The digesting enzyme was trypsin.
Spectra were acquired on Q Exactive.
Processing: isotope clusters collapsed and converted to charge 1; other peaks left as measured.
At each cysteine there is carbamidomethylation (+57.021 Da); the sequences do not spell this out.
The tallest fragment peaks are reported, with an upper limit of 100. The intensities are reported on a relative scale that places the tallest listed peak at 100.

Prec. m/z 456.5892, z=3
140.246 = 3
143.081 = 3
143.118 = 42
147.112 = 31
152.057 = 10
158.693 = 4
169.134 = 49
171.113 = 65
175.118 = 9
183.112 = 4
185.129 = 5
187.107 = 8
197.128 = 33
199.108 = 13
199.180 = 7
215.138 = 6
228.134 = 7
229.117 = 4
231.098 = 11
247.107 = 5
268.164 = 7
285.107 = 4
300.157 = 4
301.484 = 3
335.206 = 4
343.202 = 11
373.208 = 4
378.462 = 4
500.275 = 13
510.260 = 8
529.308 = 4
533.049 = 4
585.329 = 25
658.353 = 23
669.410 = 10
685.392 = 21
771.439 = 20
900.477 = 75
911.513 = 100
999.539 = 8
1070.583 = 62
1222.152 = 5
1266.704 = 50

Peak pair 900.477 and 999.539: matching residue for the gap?
The spacing of 99.062 matches valine (V), whose residue mass is 99.068.

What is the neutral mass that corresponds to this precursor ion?
First m/z − 1.00728, then × 3: 1366.746 Da.

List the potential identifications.
TPVAVEIERPEK
Confidence in the match: firm

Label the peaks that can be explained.
147.112 y1, 169.134 internal PV-CO, 171.113 a2, 187.107 y3^2, 197.128 internal PV, 199.108 b2, 229.117 internal VE, 268.164 internal PVA, 300.157 internal AVE, 373.208 y3, 500.275 y8^2, 529.308 y4, 585.329 y10^2, 658.353 y5, 771.439 y6, 900.477 y7, 999.539 y8, 1070.583 y9, 1266.704 y11

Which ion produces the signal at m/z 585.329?
m/z 585.329 is identified as y10^2, representing the last 10 residues (VAVEIERPEK), charge 2+.

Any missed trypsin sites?
The peptide contains none.

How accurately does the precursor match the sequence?
Using the theoretical m/z of 456.5892, one obtains an error of +0.1 ppm.

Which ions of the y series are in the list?
y1, y3, y4, y5, y6, y7, y8, y9, y10 and y11.